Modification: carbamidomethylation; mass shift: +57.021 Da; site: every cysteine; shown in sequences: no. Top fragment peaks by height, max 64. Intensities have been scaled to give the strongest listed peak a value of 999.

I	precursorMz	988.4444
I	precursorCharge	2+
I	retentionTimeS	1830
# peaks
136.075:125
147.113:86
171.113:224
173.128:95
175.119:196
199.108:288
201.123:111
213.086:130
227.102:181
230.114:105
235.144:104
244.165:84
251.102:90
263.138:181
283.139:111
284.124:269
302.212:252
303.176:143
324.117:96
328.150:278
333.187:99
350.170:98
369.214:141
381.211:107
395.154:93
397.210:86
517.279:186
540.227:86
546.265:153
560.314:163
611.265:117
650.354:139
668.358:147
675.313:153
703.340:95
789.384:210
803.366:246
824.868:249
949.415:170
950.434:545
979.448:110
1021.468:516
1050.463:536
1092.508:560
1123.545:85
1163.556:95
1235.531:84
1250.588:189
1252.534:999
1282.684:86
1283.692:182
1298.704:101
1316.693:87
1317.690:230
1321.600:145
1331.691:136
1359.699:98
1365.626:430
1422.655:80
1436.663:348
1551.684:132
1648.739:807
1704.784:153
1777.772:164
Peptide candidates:
1. TPEPDALCAAFQENEQR - secure, 99%
Chemical formula: C82H126N24O31S | Mass error: +0.0 ppm | Bond coverage: 14 of 16 | Neutral mass: 1974.874 Da | Order not fixed by the main ion series: T1-P2, N14-E15
Fragment matches: y1 175.119; y2 303.176; y4 546.265; y5 675.313; y6 803.366; y7 950.434; y8 1021.468; y9 1092.508; y10 1252.534; y11 1365.626; y12 1436.663; y13 1551.684; y14 1648.739; y14^2 824.868; y15 1777.772; b2 199.108; b3 328.150; b5 540.227; b6 611.265; y10-17 1235.531; a2 171.113; prec-18^2 979.448; internal PD 213.086; internal PE 227.102; internal PDA 284.124; internal PDAL 397.210

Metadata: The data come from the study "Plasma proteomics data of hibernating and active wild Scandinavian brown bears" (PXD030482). The sample was obtained from Ursus arctos arctos. Conditions of this sample: material: blood plasma (EDTA); extract: 50K MWCO filter permeate. The protease used was trypsin. How were the spectra acquired? On Q Exactive HF, using HCD.